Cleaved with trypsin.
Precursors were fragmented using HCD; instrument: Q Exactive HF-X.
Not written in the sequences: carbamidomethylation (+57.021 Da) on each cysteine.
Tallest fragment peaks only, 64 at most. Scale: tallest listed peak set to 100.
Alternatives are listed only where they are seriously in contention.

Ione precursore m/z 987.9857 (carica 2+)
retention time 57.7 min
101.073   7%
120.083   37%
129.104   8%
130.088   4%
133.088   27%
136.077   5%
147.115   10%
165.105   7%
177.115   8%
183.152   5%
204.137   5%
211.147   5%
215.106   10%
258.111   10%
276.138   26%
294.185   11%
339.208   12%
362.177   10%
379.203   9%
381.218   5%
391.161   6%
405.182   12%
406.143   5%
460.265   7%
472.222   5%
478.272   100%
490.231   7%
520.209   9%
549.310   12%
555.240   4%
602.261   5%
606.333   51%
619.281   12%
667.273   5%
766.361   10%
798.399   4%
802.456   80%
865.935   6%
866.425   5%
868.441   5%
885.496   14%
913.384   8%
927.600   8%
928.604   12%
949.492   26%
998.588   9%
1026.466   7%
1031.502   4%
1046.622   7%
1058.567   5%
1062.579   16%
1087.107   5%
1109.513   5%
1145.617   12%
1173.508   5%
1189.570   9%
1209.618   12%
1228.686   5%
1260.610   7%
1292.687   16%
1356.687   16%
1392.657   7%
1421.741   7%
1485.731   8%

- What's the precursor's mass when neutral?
  The m/z less the proton mass (1.00728), all multiplied by 2, is 1973.957 Da.

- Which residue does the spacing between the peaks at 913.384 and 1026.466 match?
  Delta = 113.082; match: leucine or isoleucine (L/I) (residue mass 113.084).

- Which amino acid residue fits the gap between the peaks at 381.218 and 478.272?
  Between the peaks lies a gap of 97.054, matching proline (P), for which the residue mass is 97.053.

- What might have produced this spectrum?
  1) VDFQEFM(+15.99)IM(+15.99)PVGAPSFK	99%

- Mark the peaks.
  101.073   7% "imm(Q)"
120.083   37% "imm(F)"
129.104   8% "y1-H2O"
130.088   4% "y1-NH3"
133.088   27% "?"
136.077   5% "?"
147.115   10% "y1"
165.105   7% "?"
177.115   8% "?"
183.152   5% "?"
204.137   5% "?"
211.147   5% "?"
215.106   10% "b2"
258.111   10% "internal-QE"
276.138   26% "internal-FQ"
294.185   11% "y2"
339.208   12% "?"
362.177   10% "b3"
379.203   9% "?"
381.218   5% "y3"
391.161   6% "?"
405.182   12% "internal-FQE"
406.143   5% "?"
460.265   7% "y4-H2O"
472.222   5% "b4-H2O"
478.272   100% "y4"
490.231   7% "?"
520.209   9% "internal-DFQE"
549.310   12% "y5"
555.240   4% "internal-FM(+15.99)IM(+15.99)"
602.261   5% "?"
606.333   51% "y6"
619.281   12% "b5"
667.273   5% "?"
766.361   10% "?"
798.399   4% "y14-H2O++"
802.456   80% "y8"
865.935   6% "?"
866.425   5% "?"
868.441   5% "?"
885.496   14% "y9-CH4SO"
913.384   8% "b7"
927.600   8% "?"
928.604   12% "?"
949.492   26% "y9"
998.588   9% "?"
1026.466   7% "b8"
1031.502   4% "?"
1046.622   7% "?"
1058.567   5% "?"
1062.579   16% "y10"
1087.107   5% "?"
1109.513   5% "b9-CH4SO"
1145.617   12% "y11-CH4SO"
1173.508   5% "b9"
1189.570   9% "?"
1209.618   12% "y11"
1228.686   5% "?"
1260.610   7% "?"
1292.687   16% "y12-CH4SO"
1356.687   16% "y12"
1392.657   7% "?"
1421.741   7% "y13-CH4SO"
1485.731   8% "y13"